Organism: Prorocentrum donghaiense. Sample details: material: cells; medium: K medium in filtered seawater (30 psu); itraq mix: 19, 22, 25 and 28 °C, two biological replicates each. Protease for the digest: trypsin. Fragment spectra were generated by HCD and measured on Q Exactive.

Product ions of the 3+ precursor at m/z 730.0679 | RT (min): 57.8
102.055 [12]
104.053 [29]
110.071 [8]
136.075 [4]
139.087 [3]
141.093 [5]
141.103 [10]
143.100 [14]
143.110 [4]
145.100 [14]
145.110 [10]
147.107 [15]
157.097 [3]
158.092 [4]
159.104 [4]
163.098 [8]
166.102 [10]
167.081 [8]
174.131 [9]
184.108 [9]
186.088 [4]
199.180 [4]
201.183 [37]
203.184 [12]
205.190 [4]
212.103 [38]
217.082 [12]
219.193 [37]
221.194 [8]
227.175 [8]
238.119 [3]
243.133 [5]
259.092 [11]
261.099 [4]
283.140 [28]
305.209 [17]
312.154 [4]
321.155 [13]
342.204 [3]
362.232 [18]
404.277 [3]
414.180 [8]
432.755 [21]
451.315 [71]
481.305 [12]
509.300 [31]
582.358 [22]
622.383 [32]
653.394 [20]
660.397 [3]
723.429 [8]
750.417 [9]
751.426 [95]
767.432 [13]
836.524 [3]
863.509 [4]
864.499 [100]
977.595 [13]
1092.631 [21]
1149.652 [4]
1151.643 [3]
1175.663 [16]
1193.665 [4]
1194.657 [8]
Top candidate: (itraq8)-GFLELLDTMPNAMK(itraq8)
Confidence: near certain, 99%
Molecular formula: C84[13C]14H162N22[15N]2O27S2
Precursor error: -3.4 ppm
Share of listed intensity explained: 68%
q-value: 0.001
Source protein: TOG domain-containing protein (PCOR1329_LOCUS42872, A0ABN9TWI7)
Precursor neutral mass: 2187.182 Da
Order not fixed by the main ion series: M9-P10
Assigned peaks: 102.055 (imm(E)) | 104.053 (imm(M)) | 158.092 (internal NA-CO) | 184.108 (internal PN-CO) | 186.088 (internal NA) | 199.180 (internal LL-CO) | 212.103 (internal PN) | 217.082 (internal DT) | 227.175 (internal LL) | 243.133 (internal LE) | 283.140 (internal PNA) | 305.209 (intact tag) | 362.232 (b1+) | 414.180 (internal MPNA) | 451.315 (y1+) | 481.305 (a2+) | 509.300 (b2+) | 582.358 (y2+) | 622.383 (b3+) | 653.394 (y3+) | 723.429 (a4+) | 750.417 (y4-NH3+) | 751.426 (b4+) | 767.432 (y4+) | 864.499 (b5+) | 977.595 (b6+) | 1092.631 (b7+) | 1175.663 (b8-H2O+) | 1193.665 (b8+)